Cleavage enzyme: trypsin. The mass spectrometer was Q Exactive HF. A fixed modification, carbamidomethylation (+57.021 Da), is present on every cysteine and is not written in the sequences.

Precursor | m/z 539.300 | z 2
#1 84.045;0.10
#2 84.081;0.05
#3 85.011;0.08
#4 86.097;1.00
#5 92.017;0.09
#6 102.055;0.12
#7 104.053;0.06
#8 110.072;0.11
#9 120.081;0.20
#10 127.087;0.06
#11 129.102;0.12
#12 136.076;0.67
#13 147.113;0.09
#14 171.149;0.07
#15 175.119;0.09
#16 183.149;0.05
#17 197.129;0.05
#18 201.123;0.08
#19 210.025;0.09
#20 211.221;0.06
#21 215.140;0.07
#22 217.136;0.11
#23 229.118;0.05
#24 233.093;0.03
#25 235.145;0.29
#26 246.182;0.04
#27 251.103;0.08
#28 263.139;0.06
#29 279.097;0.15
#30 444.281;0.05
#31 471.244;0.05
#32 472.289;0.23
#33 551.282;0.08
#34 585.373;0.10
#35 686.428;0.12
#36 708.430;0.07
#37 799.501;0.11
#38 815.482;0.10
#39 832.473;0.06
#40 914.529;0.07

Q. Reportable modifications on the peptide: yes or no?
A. Modifications to report: none.

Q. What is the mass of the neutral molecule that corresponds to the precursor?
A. Using (m/z − 1.00728) × 2, the mass is 1076.585 Da.

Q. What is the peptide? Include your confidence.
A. YDLTLPLSR
Chance of being right: 99%

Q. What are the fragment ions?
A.
imm L/I 86.10
imm Y 136.08
y1 175.12
internal LT-H2O 197.13
internal LS 201.12
internal LT 215.14
internal DL 229.12
a2 251.10
b2 279.10
y4 472.29
y5 585.37
y6 686.43
y7 799.50
y8 914.53